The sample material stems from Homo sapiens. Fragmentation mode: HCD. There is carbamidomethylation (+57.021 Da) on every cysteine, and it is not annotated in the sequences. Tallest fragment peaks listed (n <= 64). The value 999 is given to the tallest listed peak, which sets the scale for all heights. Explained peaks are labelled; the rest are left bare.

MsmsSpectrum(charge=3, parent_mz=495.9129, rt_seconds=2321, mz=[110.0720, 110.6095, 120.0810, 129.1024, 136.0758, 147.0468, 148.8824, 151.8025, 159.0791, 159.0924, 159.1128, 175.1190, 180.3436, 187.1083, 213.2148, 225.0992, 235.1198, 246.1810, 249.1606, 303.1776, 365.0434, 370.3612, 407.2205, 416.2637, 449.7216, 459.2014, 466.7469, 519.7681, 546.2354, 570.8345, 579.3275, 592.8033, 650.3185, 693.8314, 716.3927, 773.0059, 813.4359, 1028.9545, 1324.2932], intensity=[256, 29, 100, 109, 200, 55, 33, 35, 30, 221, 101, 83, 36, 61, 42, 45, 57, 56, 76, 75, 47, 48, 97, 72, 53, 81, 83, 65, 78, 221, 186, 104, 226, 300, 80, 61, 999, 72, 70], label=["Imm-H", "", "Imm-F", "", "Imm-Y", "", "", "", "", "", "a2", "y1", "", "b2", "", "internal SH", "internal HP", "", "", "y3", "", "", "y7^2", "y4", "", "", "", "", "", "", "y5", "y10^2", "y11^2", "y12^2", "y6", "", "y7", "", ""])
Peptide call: VSDFSHPHYLAGR
Chance of being right: 0.99
Calculated monoisotopic mass: 1484.7161 Da
Share of listed intensity explained: 66%
Bond coverage: 9 of 12
From protein: Cytosolic non-specific dipeptidase (CNDP2, Q96KP4)
Organism: Homo sapiens
Order not shown by the fragments: F4-H6, A11-G12